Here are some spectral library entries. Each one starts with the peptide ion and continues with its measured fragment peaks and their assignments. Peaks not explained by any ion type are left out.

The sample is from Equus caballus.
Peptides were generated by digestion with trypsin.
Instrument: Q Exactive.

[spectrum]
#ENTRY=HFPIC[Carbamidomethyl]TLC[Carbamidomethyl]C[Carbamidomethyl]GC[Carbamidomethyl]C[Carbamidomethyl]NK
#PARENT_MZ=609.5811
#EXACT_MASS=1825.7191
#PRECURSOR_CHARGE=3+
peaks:
(110.072 100) <imm H>,
(120.081 57) <imm F>,
(129.102 66) <y1-H2O>,
(130.086 16) <y1-NH3>,
(133.043 51) <imm C(cam)>,
(147.113 21) <y1>,
(257.139 24) <a2>,
(285.134 38) <b2>,
(378.089 10) <internal-C[Carbamidomethyl]C[Carbamidomethyl]G>,
(421.185 9) <y3>,
(495.271 17) <b4>,
(638.238 12) <y5>,
(738.337 14) <b6-H2O>,
(798.267 21) <y6>,
(958.300 20) <y7>
P(correct): 99%